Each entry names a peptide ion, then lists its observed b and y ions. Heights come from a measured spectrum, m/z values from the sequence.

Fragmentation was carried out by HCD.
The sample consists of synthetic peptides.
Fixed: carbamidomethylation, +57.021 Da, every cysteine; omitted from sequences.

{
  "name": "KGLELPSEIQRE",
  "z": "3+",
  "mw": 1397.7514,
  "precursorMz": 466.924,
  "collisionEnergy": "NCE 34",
  "mz": [148.060, 186.124, 216.614, 273.156, 299.208, 304.162, 428.250, 429.719, 432.220, 541.334, 545.304, 638.387, 674.347, 725.419, 761.379, 854.462, 858.432],
  "rel_int": [90, 20, 10, 70, 120, 160, 380, 210, 810, 1000, 830, 30, 450, 90, 630, 190, 160],
  "ann": ["y1", "b2", "y3++", "y4++", "b3", "y2", "b4", "y7++", "y3", "b5", "y4", "b6", "y5", "b7", "y6", "b8", "y7"]
}

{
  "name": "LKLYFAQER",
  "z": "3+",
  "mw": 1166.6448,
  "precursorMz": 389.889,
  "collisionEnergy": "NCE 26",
  "mz": [175.119, 216.614, 242.186, 252.132, 304.162, 325.666, 333.205, 355.270, 432.220, 503.257, 518.334, 527.788, 650.326, 665.402, 736.439, 813.389, 926.473],
  "rel_int": [180, 30, 80, 50, 350, 30, 10, 40, 1000, 870, 120, 110, 180, 110, 20, 90, 30],
  "ann": ["y1", "y3++", "b2", "y4++", "y2", "y5++", "b5++", "b3", "y3", "y4", "b4", "y8++", "y5", "b5", "b6", "y6", "y7"]
}

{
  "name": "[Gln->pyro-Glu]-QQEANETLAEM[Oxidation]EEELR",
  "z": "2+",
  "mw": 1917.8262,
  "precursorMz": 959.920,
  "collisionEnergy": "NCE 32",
  "mz": [175.119, 240.098, 288.203, 369.140, 417.246, 440.178, 546.288, 554.221, 675.331, 683.263, 784.311, 822.366, 951.409, 968.432, 1022.446, 1135.530, 1236.578, 1365.620, 1479.663, 1550.700],
  "rel_int": [300, 880, 320, 1000, 240, 480, 170, 180, 210, 740, 110, 380, 490, 50, 850, 390, 460, 150, 100, 30],
  "ann": ["y1", "b2", "y2", "b3", "y3", "b4", "y4", "b5", "y5", "b6", "b7", "y6", "y7", "b9", "y8", "y9", "y10", "y11", "y12", "y13"]
}